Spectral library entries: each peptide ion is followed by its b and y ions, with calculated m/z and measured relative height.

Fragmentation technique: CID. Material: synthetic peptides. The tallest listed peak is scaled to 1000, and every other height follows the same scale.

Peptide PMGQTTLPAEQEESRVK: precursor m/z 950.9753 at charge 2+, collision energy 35
286.122|4 = b(3); 402.282|8 = y(3); 414.181|59 = b(4); 489.314|46 = y(4); 515.228|18 = b(5)
538.273|3 = y(9)²⁺; 586.799|13 = y(10)²⁺; 616.276|9 = b(6); 618.357|45 = y(5); 643.341|4 = y(11)²⁺
729.360|71 = b(7); 744.389|15 = y(13)²⁺; 747.400|38 = y(6); 808.418|28 = y(14)²⁺; 826.413|10 = b(8)
828.388|43 = b(15)²⁺; 836.929|124 = y(15)²⁺; 875.458|70 = y(7); 877.923|61 = b(16)²⁺; 897.450|28 = b(9)
902.449|34 = y(16)²⁺; 1004.501|32 = y(8); 1026.492|37 = b(10); 1075.538|35 = y(9); 1154.551|66 = b(11)
1172.591|1000 = y(10); 1283.594|14 = b(12); 1285.675|118 = y(11); 1386.722|91 = y(12); 1412.636|21 = b(13)
1487.770|71 = y(13); 1499.668|3 = b(14); 1615.829|7 = y(14); 1655.769|4 = b(15); 1672.850|14 = y(15)
1754.838|9 = b(16); 1803.891|3 = y(16)

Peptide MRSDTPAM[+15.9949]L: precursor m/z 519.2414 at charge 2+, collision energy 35
279.137|89 = y(2); 288.149|15 = b(2); 344.658|1 = b(6)²⁺; 350.174|9 = y(3); 375.181|3 = b(3)
380.176|36 = b(7)²⁺; 447.227|286 = y(4); 453.694|1000 = b(8)²⁺; 453.721|1000 = y(8)²⁺; 490.208|26 = b(4)
548.275|19 = y(5); 591.255|312 = b(5); 663.302|2 = y(6); 688.308|5 = b(6); 750.334|15 = y(7)
759.345|155 = b(7); 906.381|60 = b(8); 906.435|60 = y(8)

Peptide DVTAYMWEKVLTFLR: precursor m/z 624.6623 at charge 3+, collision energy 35
215.103|96 = b(2); 218.139|2 = y(3)²⁺; 268.663|5 = y(4)²⁺; 288.203|23 = y(2); 316.150|33 = b(3)
325.205|24 = y(5)²⁺; 387.187|20 = b(4); 435.271|149 = y(3); 438.787|36 = y(7)²⁺; 503.308|21 = y(8)²⁺
536.319|319 = y(4); 550.251|25 = b(5); 562.758|97 = b(9)²⁺; 596.348|176 = y(9)²⁺; 612.292|89 = b(10)²⁺
649.403|167 = y(5); 661.868|74 = y(10)²⁺; 668.834|213 = b(11)²⁺; 681.291|24 = b(6); 719.358|131 = b(12)²⁺
743.400|168 = y(11)²⁺; 748.472|29 = y(6); 778.918|116 = y(12)²⁺; 792.892|14 = b(13)²⁺; 829.442|1000 = y(13)²⁺
849.434|23 = b(14)²⁺; 867.371|14 = b(7); 996.413|25 = b(8); 1005.609|27 = y(8); 1124.508|32 = b(9)
1223.577|52 = b(10); 1336.661|2 = b(11)

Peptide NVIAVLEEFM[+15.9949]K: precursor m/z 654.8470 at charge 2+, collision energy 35
214.119|175 = b(2); 294.148|70 = y(2); 327.203|399 = b(3); 350.155|1 = y(5)²⁺; 398.240|331 = b(4)
441.217|406 = y(3); 491.749|6 = y(8)²⁺; 497.308|590 = b(5); 548.291|259 = y(9)²⁺; 570.259|597 = y(4)
597.826|33 = y(10)²⁺; 610.392|534 = b(6); 699.302|844 = y(5); 739.435|341 = b(7); 812.386|1000 = y(6)
868.477|307 = b(8); 911.454|575 = y(7); 982.491|952 = y(8); 1015.546|116 = b(9); 1095.575|921 = y(9)
1162.581|336 = b(10); 1194.644|1 = y(10)

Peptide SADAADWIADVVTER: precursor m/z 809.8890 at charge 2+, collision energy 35
274.103|23 = b(3); 304.162|36 = y(2); 345.140|31 = b(4); 395.209|1 = y(7)²⁺; 405.209|344 = y(3)
416.178|69 = b(5); 504.278|325 = y(4); 531.205|121 = b(6); 544.790|4 = y(9)²⁺; 602.304|16 = y(10)²⁺
603.346|166 = y(5); 637.822|5 = y(11)²⁺; 673.341|50 = y(12)²⁺; 717.284|289 = b(7); 718.373|565 = y(6)
730.854|28 = y(13)²⁺; 766.373|16 = y(14)²⁺; 789.410|1000 = y(7); 830.368|288 = b(8); 901.405|228 = b(9)
902.494|819 = y(8); 1016.432|79 = b(10); 1088.573|365 = y(9); 1115.500|208 = b(11); 1203.600|347 = y(10)
1214.569|261 = b(12); 1274.638|118 = y(11); 1315.616|46 = b(13); 1345.675|23 = y(12); 1444.659|37 = b(14)
1460.702|6 = y(13)

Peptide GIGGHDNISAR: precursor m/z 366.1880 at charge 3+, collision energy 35
167.098|25 = y(3)²⁺; 171.113|1000 = b(2); 175.119|14 = y(1); 211.611|52 = b(5)²⁺; 223.640|20 = y(4)²⁺
228.134|33 = b(3); 246.156|61 = y(2); 269.124|11 = b(6)²⁺; 280.661|16 = y(5)²⁺; 285.156|3 = b(4)
326.146|26 = b(7)²⁺; 333.188|572 = y(3); 338.175|16 = y(6)²⁺; 406.704|92 = y(7)²⁺; 422.215|8 = b(5)
426.204|43 = b(9)²⁺; 446.272|38 = y(4); 461.723|10 = b(10)²⁺; 520.268|7 = y(10)²⁺; 537.242|8 = b(6)
560.315|14 = y(5); 651.284|57 = b(7); 675.342|14 = y(6); 764.369|10 = b(8)

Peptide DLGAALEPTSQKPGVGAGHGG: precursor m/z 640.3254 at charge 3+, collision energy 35
228.104|2 = y(6)²⁺; 229.118|68 = b(2); 270.120|14 = y(3); 277.638|1 = y(7)²⁺; 286.140|67 = b(3)
327.141|5 = y(4); 354.675|12 = y(9)²⁺; 357.177|97 = b(4); 398.178|5 = y(5); 418.722|20 = y(10)²⁺
428.214|129 = b(5); 455.200|16 = y(6); 482.752|5 = y(11)²⁺; 541.298|111 = b(6); 554.268|6 = y(7)
576.791|13 = y(13)²⁺; 606.317|14 = b(12)²⁺; 611.290|8 = y(8); 625.318|430 = y(14)²⁺; 670.341|96 = b(7)
683.354|1 = b(14)²⁺; 689.839|413 = y(15)²⁺; 708.342|32 = y(9); 732.888|7 = b(15)²⁺; 746.381|657 = y(16)²⁺
767.393|3 = b(8); 781.900|647 = y(17)²⁺; 796.918|5 = b(17)²⁺; 817.418|125 = y(18)²⁺; 825.428|6 = b(18)²⁺
836.437|8 = y(10); 845.929|1000 = y(19)²⁺; 893.958|4 = b(19)²⁺; 922.469|1 = b(20)²⁺; 955.473|1 = b(10)
964.496|4 = y(11); 1051.528|1 = y(12); 1083.532|7 = b(11); 1152.576|1 = y(13); 1211.627|4 = b(12)
1249.628|1 = y(14)